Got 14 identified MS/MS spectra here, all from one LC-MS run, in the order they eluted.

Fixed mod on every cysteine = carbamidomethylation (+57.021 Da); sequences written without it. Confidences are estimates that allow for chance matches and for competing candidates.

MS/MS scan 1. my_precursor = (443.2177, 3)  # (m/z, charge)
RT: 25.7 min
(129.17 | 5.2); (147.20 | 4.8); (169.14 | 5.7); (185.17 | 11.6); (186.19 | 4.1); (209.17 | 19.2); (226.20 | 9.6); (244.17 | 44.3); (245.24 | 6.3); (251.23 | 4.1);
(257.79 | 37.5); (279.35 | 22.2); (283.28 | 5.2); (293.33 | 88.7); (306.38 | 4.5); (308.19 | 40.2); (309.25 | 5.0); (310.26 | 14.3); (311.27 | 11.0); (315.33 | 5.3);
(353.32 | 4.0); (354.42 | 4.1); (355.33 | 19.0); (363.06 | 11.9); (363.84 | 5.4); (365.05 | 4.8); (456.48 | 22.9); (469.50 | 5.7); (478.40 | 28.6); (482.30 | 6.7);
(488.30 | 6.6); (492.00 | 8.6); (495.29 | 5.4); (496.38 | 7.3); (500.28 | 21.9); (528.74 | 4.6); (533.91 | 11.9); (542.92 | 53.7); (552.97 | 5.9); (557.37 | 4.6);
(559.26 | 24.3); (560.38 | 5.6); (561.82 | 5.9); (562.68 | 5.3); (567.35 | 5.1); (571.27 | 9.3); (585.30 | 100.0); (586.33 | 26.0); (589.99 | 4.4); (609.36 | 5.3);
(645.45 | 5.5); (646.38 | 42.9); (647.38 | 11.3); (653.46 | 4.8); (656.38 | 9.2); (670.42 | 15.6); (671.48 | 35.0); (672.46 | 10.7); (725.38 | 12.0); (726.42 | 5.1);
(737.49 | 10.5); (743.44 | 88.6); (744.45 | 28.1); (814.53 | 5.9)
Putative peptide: HAHAPAPSADEPK (99%)
Ions assigned: 147.20 y1+ | 244.17 y2+ | 488.30 y4+ | 559.26 y5+ | 646.38 y6+ | 743.44 y7+ | 814.53 y8+ | 456.48 y9++ | 492.00 y10++ | 209.17 b2+ | 257.79 b5++ | 585.30 b6+ | 293.33 b6++ | 478.40 b10++ | 542.92 b11++ | 129.17 y1-H2O+ | 226.20 y2-H2O+ | 355.33 y3-H2O+ | 725.38 y7-H2O+ | 567.35 b6-H2O+ | 533.91 b11-H2O++ | 586.33 b6+ isotope | 647.38 y6+ isotope | 726.42 y7-H2O+ isotope | 744.45 y7+ isotope

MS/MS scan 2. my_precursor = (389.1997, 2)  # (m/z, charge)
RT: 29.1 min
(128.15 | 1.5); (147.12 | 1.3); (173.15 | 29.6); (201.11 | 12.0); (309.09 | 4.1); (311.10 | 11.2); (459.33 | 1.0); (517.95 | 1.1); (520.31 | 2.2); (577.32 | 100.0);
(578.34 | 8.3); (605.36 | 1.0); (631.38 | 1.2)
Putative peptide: SIGNQMK (95%)
Ions assigned: 147.12 y1+ | 520.31 y4+ | 577.32 y5+ | 201.11 b2+ | 631.38 b6+ | 173.15 a2+ | 578.34 y5+ isotope

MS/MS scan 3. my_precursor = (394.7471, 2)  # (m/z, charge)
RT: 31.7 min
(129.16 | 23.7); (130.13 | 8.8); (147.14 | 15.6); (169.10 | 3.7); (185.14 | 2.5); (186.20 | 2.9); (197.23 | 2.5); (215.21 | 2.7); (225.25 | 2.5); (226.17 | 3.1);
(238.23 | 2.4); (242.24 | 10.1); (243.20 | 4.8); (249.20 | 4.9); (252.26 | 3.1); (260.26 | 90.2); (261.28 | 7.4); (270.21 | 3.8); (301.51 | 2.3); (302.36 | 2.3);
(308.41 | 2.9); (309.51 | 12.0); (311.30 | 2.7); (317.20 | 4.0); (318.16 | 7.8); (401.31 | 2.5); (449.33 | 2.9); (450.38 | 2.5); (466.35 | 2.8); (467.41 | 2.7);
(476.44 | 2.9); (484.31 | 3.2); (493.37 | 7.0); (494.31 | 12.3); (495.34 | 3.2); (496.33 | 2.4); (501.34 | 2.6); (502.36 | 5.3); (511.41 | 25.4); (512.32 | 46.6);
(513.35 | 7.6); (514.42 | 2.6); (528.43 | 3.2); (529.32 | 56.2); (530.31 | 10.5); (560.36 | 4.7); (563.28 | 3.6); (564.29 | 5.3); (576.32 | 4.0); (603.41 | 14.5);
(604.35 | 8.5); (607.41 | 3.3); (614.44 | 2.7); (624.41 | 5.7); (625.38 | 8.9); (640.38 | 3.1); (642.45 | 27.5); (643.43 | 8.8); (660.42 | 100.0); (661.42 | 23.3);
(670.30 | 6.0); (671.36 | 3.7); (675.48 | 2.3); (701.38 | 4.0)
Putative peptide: KGTLELK (98%)
Ions assigned: 147.14 y1+ | 260.26 y2+ | 502.36 y4+ | 603.41 y5+ | 660.42 y6+ | 186.20 b2+ | 529.32 b5+ | 642.45 b6+ | 129.16 y1-H2O+ | 242.24 y2-H2O+ | 484.31 y4-H2O+ | 169.10 b2-NH3+ | 270.21 b3-NH3+ | 511.41 b5-H2O+ | 512.32 b5-NH3+ | 624.41 b6-H2O+ | 625.38 b6-NH3+ | 501.34 a5+ | 614.44 a6+ | 513.35 b5-NH3+ isotope | 530.31 b5+ isotope | 661.42 y6+ isotope

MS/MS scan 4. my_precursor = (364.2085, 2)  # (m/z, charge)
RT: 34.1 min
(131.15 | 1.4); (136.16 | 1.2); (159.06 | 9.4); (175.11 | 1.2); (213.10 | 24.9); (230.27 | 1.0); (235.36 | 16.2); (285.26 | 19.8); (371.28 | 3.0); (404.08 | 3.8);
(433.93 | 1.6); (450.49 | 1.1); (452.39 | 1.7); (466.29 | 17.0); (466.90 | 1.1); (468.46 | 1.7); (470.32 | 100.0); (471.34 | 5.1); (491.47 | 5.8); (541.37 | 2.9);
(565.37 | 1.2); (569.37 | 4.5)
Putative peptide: SAVPTPR (95%)
Ions assigned: 470.32 y4+ | 569.37 y5+ | 285.26 y5++ | 159.06 b2+ | 471.34 y4+ isotope

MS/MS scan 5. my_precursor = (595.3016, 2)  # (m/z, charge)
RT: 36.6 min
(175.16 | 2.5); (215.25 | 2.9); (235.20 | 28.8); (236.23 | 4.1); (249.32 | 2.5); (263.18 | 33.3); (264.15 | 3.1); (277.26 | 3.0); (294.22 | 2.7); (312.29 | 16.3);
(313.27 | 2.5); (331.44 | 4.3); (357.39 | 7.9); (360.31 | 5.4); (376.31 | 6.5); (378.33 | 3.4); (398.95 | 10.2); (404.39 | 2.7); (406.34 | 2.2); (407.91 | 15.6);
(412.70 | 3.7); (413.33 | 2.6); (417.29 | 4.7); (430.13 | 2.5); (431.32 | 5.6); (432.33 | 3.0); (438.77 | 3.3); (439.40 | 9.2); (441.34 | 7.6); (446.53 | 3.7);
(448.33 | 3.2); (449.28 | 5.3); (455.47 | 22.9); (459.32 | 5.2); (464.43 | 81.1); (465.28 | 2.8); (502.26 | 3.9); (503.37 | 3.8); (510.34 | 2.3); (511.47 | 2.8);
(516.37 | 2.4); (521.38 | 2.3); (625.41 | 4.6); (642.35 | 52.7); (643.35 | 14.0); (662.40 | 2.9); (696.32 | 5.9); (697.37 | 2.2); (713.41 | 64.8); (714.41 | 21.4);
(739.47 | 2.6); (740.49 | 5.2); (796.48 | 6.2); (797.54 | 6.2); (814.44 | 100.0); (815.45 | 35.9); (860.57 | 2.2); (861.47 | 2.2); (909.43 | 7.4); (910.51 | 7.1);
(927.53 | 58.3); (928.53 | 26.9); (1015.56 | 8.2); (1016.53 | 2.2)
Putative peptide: VYLTANSEHR (99%)
Ions assigned: 175.16 y1+ | 312.29 y2+ | 441.34 y3+ | 642.35 y5+ | 713.41 y6+ | 814.44 y7+ | 407.91 y7++ | 927.53 y8+ | 464.43 y8++ | 263.18 b2+ | 376.31 b3+ | 662.40 b6+ | 1015.56 b9+ | 294.22 y2-H2O+ | 510.34 y4-H2O+ | 625.41 y5-NH3+ | 796.48 y7-H2O+ | 398.95 y7-H2O++ | 909.43 y8-H2O+ | 455.47 y8-H2O++ | 459.32 b4-H2O+ | 860.57 b8-H2O+ | 861.47 b8-NH3+ | 235.20 a2+ | 449.28 a4+ | 643.35 y5+ isotope | 714.41 y6+ isotope | 815.45 y7+ isotope | 928.53 y8+ isotope | 1016.53 b9+ isotope

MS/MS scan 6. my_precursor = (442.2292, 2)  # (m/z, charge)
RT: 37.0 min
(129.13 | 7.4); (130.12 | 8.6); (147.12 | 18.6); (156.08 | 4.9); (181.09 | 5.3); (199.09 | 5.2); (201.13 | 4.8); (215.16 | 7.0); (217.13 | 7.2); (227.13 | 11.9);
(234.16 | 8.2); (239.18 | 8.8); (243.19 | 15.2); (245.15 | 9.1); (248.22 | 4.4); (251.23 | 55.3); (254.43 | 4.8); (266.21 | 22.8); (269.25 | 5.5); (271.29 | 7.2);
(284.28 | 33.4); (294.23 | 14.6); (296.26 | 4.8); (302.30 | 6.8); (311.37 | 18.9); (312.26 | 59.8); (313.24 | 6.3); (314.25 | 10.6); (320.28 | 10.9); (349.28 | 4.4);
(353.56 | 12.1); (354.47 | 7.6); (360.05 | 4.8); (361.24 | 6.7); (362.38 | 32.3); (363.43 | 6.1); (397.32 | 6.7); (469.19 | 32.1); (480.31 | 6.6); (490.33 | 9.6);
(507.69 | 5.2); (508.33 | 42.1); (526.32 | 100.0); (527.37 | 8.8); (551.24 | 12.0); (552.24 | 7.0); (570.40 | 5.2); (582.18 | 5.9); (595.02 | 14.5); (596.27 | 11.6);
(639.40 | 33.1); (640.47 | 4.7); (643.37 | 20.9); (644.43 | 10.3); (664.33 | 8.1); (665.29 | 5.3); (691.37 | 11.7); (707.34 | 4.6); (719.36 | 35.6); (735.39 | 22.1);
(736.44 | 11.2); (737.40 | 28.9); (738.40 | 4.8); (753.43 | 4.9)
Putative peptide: EDIELHK (98%)
Ions assigned: 147.12 y1+ | 284.28 y2+ | 397.32 y3+ | 526.32 y4+ | 639.40 y5+ | 320.28 y5++ | 245.15 b2+ | 737.40 b6+ | 129.13 y1-H2O+ | 130.12 y1-NH3+ | 266.21 y2-H2O+ | 227.13 b2-H2O+ | 469.19 b4-H2O+ | 719.36 b6-H2O+ | 217.13 a2+ | 527.37 y4+ isotope | 640.47 y5+ isotope | 738.40 b6+ isotope

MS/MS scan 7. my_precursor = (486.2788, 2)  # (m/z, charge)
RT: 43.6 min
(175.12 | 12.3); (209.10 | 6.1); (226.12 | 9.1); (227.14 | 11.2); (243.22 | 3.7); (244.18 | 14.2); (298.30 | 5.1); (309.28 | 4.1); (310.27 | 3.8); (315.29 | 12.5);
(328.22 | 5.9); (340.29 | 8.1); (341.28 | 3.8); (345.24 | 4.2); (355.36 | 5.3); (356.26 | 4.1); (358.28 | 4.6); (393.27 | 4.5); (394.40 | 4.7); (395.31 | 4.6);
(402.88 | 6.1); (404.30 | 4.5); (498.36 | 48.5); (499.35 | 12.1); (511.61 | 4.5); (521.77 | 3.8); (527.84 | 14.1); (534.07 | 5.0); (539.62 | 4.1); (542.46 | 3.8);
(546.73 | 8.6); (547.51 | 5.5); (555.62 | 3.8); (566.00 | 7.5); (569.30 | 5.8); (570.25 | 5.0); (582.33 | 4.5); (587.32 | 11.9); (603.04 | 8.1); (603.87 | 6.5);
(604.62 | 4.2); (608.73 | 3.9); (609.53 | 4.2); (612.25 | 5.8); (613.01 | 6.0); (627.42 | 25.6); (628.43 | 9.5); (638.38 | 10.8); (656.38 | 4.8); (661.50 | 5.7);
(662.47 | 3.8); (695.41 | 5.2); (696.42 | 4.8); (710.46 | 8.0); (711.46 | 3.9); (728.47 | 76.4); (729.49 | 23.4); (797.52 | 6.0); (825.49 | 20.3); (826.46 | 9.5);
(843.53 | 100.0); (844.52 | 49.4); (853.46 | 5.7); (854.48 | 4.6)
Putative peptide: KDTELPIR (99%)
Ions assigned: 175.12 y1+ | 498.36 y4+ | 627.42 y5+ | 728.47 y6+ | 843.53 y7+ | 244.18 b2+ | 345.24 b3+ | 587.32 b5+ | 797.52 b7+ | 710.46 y6-H2O+ | 825.49 y7-H2O+ | 226.12 b2-H2O+ | 227.14 b2-NH3+ | 328.22 b3-NH3+ | 569.30 b5-H2O+ | 656.38 a6+ | 499.35 y4+ isotope | 628.43 y5+ isotope | 729.49 y6+ isotope | 844.52 y7+ isotope

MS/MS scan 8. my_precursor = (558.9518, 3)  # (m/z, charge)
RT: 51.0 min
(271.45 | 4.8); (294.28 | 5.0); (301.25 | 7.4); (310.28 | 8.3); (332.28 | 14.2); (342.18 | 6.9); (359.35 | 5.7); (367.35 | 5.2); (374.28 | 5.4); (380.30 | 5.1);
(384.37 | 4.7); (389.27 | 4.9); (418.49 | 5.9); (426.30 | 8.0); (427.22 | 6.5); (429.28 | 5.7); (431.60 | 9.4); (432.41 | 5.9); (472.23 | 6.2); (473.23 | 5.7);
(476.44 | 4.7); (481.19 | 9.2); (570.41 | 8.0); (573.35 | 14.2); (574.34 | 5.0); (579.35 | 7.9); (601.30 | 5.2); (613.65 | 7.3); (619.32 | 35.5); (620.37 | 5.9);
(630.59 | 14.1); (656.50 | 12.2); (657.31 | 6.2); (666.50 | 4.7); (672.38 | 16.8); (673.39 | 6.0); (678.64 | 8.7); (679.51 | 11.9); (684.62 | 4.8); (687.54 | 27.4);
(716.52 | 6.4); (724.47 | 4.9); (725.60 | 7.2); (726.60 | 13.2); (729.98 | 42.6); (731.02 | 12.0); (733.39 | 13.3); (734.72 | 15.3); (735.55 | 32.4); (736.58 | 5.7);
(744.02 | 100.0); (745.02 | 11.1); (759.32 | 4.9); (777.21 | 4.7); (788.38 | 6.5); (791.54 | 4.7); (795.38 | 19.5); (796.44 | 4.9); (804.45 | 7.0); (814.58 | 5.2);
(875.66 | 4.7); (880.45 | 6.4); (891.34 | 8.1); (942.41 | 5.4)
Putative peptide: STLNHIEFNTADGKK (99%)
Ions assigned: 332.28 y3+ | 619.32 y6+ | 310.28 y6++ | 733.39 y7+ | 367.35 y7++ | 880.45 y8+ | 630.59 y11++ | 687.54 y12++ | 744.02 y13++ | 666.50 b6+ | 795.38 b7+ | 942.41 b8+ | 579.35 b10++ | 672.38 b12++ | 429.28 y4-H2O+ | 601.30 y6-H2O+ | 620.37 y6+ isotope | 796.44 b7+ isotope

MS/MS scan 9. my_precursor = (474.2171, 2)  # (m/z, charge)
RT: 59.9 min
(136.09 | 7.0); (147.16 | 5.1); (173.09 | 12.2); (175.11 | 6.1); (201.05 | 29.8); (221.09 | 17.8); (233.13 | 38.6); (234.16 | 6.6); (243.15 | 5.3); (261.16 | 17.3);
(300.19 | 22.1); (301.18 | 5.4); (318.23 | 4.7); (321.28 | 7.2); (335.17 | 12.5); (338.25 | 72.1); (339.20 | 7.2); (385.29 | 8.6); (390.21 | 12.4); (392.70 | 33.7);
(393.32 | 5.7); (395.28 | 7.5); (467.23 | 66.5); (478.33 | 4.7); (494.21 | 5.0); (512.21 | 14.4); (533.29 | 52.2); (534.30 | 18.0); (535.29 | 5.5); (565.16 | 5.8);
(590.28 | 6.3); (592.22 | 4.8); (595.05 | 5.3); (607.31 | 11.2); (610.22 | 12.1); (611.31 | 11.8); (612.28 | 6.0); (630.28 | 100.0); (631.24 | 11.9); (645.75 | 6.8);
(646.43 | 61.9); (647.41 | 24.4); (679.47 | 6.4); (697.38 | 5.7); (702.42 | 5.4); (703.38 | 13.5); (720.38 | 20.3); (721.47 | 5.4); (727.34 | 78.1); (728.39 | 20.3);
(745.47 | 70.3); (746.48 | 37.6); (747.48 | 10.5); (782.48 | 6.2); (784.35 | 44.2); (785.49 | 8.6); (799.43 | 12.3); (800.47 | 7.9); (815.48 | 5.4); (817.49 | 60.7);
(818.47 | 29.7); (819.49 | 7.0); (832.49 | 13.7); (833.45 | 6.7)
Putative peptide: YGPYEYR (99%)
Ions assigned: 175.11 y1+ | 338.25 y2+ | 467.23 y3+ | 630.28 y4+ | 727.34 y5+ | 784.35 y6+ | 392.70 y6++ | 221.09 b2+ | 318.23 b3+ | 610.22 b5+ | 300.19 b3-H2O+ | 592.22 b5-H2O+ | 631.24 y4+ isotope | 728.39 y5+ isotope | 785.49 y6+ isotope

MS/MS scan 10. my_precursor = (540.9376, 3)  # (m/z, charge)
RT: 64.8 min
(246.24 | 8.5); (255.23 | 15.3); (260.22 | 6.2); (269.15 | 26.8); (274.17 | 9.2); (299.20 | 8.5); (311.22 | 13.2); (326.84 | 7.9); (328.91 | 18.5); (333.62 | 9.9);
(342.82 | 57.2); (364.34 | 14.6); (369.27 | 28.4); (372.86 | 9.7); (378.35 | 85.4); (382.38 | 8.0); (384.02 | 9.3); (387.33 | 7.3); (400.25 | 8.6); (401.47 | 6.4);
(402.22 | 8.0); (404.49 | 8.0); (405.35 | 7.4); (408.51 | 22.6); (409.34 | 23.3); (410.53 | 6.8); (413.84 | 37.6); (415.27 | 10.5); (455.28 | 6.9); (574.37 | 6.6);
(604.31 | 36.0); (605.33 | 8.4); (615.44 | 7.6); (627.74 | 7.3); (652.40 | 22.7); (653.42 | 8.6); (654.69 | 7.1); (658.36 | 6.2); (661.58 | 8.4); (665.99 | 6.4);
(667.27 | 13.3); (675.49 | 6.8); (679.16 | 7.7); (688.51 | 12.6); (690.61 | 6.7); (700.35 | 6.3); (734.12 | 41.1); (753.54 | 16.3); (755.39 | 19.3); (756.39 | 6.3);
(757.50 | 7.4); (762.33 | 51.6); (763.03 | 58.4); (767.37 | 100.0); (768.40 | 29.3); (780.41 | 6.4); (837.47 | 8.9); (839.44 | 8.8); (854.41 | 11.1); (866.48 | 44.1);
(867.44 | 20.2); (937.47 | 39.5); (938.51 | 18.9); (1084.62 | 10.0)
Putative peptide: MEGAPVVAVM[Oxidation]TDASVK (95%)
Ions assigned: 246.24 y2+ | 404.49 y4+ | 260.22 y5++ | 767.37 y7+ | 866.48 y8+ | 937.47 y9+ | 652.40 y13++ | 342.82 b7++ | 755.39 b8+ | 378.35 b8++ | 854.41 b9+ | 688.51 b14++ | 387.33 y4-NH3+ | 369.27 b8-H2O++ | 1084.62 b11-H2O+ | 756.39 b8+ isotope | 768.40 y7+ isotope | 867.44 y8+ isotope | 938.51 y9+ isotope

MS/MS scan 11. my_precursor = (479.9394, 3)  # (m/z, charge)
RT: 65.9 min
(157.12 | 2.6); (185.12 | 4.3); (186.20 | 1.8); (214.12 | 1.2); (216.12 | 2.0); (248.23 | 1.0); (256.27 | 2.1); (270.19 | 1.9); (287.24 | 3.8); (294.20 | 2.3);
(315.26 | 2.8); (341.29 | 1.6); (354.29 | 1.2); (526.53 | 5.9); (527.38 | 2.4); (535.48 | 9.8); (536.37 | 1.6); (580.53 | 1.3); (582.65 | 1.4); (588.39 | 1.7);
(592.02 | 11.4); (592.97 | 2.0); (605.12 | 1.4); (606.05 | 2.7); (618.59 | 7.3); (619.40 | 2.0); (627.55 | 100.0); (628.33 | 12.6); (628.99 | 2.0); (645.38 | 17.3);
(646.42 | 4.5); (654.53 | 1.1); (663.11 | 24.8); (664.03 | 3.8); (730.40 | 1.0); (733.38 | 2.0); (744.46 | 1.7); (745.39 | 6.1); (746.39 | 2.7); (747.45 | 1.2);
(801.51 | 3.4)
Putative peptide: LAAIQGHTGIITDK (99%)
Ions assigned: 535.48 y10++ | 592.02 y11++ | 627.55 y12++ | 663.11 y13++ | 185.12 b2+ | 256.27 b3+ | 157.12 a2+

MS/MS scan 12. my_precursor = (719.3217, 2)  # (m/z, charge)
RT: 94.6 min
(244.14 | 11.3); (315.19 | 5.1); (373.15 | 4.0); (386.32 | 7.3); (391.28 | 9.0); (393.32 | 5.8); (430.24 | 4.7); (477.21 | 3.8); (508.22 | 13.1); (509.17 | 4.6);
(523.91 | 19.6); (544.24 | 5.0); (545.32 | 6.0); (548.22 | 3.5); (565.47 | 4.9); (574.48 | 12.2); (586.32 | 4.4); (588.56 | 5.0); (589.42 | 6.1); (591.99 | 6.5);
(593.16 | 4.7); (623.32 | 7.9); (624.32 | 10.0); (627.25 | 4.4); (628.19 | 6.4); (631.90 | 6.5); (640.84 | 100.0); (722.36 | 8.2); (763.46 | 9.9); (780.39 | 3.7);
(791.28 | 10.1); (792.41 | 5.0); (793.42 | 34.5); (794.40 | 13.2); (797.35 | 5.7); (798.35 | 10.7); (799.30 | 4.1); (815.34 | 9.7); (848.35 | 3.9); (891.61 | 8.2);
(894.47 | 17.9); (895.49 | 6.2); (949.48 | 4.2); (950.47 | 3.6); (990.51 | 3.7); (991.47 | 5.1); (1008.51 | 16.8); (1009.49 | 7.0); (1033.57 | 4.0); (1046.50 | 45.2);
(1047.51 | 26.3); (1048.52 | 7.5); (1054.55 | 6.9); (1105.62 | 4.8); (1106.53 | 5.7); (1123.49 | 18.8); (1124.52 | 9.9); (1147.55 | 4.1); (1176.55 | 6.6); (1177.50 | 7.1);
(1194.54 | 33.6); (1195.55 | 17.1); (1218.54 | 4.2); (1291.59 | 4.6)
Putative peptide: DQADNTAVDDFVK (90%)
Ions assigned: 393.32 y3+ | 508.22 y4+ | 623.32 y5+ | 722.36 y6+ | 793.42 y7+ | 894.47 y8+ | 1008.51 y9+ | 1123.49 y10+ | 1194.54 y11+ | 244.14 b2+ | 315.19 b3+ | 430.24 b4+ | 544.24 b5+ | 815.34 b8+ | 1291.59 b12+ | 990.51 y9-H2O+ | 991.47 y9-NH3+ | 1106.53 y10-NH3+ | 1176.55 y11-H2O+ | 1177.50 y11-NH3+ | 627.25 b6-H2O+ | 628.19 b6-NH3+ | 797.35 b8-H2O+ | 798.35 b8-NH3+ | 509.17 y4+ isotope | 794.40 y7+ isotope | 799.30 b8-NH3+ isotope | 895.49 y8+ isotope | 1009.49 y9+ isotope | 1124.52 y10+ isotope | 1195.55 y11+ isotope

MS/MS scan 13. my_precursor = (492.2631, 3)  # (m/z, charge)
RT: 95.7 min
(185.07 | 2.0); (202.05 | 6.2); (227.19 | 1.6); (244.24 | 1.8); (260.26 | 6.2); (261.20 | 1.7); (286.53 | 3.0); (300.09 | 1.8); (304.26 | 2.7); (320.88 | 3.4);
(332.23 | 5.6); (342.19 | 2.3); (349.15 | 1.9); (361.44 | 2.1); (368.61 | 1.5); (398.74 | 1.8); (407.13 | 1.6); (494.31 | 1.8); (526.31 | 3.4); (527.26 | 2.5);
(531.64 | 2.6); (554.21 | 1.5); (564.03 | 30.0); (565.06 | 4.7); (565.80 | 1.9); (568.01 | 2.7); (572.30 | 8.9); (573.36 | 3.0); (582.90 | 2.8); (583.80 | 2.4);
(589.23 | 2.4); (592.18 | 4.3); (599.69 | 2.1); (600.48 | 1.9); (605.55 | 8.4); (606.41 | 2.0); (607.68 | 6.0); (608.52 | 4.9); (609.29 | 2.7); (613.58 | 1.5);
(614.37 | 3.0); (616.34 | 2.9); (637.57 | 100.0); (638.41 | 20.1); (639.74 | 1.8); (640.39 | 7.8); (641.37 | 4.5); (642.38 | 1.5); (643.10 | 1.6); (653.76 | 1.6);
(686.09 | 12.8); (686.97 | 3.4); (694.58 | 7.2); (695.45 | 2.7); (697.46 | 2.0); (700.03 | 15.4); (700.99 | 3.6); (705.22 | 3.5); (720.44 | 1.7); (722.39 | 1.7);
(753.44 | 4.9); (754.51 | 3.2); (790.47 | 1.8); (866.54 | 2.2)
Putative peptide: SNFM[Oxidation]ILINHELK (99%)
Ions assigned: 260.26 y2+ | 526.31 y4+ | 640.39 y5+ | 753.44 y6+ | 866.54 y7+ | 564.03 y9++ | 637.57 y10++ | 694.58 y11++ | 202.05 b2+ | 722.39 b6+ | 686.09 y11-NH3++ | 332.23 b3-NH3+

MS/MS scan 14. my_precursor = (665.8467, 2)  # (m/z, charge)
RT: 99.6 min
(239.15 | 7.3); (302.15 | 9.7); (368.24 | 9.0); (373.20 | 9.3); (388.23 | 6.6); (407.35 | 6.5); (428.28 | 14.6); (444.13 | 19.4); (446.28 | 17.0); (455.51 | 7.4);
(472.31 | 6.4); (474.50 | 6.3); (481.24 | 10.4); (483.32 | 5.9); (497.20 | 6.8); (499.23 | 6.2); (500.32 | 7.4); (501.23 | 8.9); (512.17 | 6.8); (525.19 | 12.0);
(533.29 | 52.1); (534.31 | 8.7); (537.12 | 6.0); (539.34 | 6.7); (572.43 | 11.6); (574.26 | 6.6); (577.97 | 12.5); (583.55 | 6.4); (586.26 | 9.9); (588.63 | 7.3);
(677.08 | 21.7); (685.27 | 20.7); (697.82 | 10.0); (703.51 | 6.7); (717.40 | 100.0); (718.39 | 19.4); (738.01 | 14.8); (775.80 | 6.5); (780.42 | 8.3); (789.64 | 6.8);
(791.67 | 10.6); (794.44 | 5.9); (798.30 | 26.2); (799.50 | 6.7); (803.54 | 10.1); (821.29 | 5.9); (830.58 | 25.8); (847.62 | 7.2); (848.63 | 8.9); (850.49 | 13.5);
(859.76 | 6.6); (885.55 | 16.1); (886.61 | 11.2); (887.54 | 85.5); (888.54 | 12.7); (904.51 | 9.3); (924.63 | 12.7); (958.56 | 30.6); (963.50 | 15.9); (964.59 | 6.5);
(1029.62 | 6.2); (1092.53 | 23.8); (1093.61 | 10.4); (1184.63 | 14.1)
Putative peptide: THEIFEQIWK (90%)
Ions assigned: 446.28 y3+ | 574.26 y4+ | 703.51 y5+ | 850.49 y6+ | 963.50 y7+ | 1092.53 y8+ | 239.15 b2+ | 368.24 b3+ | 481.24 b4+ | 885.55 b7+ | 1184.63 b9+ | 428.28 y3-H2O+ | 886.61 b7+ isotope | 964.59 y7+ isotope | 1093.61 y8+ isotope

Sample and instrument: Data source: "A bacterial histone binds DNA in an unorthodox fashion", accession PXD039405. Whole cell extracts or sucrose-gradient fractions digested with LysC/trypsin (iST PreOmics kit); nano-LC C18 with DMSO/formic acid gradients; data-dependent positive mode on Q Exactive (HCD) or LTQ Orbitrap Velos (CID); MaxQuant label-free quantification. Experimental condition: organism: Bdellovibrio bacteriovorus; material: cells; extract: sucrose gradient top fraction (soluble cytosolic proteins); method: LTQ Orbitrap Velos, CID, 120 min stepped gradient. Proteins were subjected to digestion with trypsin. For these spectra the fragmentation method was CID. MS2 resolution: low (0.5 m/z tolerance).